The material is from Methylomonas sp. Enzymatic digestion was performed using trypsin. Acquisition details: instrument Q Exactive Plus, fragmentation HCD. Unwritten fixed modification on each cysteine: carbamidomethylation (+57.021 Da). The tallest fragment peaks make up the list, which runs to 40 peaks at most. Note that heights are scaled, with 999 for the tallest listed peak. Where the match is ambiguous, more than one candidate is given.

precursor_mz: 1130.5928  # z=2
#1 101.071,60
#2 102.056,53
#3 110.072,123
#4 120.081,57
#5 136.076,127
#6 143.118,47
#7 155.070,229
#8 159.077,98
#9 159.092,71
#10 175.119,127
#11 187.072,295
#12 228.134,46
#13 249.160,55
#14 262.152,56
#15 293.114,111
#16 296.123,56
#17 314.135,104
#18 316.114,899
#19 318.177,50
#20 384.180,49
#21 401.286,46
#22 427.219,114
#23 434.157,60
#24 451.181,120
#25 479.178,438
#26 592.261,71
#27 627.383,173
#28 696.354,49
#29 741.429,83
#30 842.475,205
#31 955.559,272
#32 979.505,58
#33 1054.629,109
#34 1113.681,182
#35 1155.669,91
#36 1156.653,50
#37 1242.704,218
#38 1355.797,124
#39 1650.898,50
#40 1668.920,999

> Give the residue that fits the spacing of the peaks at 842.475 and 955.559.
With a residue mass of 113.084, leucine or isoleucine (L/I) matches the gap of 113.084.

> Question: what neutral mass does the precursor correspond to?
2259.171 Da, from (m/z − 1.00728) × 2.

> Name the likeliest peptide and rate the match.
- DAEYIPSELSTVITNPELLR (high, 99%)

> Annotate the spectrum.
102.056 = E immonium | 136.076 = Y immonium | 159.077 = a2 | 175.119 = y1 | 187.072 = b2 | 293.114 = int EY | 296.123 = int PSE-H2O | 314.135 = int PSE | 316.114 = b3 | 401.286 = y3 | 427.219 = int IPSE | 451.181 = a4 | 479.178 = b4 | 592.261 = b5 | 627.383 = y5 | 741.429 = y6 | 842.475 = y7 | 955.559 = y8 | 1054.629 = y9 | 1155.669 = y10 | 1242.704 = y11 | 1355.797 = y12 | 1650.898 = y15-H2O | 1668.920 = y15

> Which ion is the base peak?
m/z 1668.920 = y15; the last 15 residues (PSELSTVITNPELLR), charge 1+.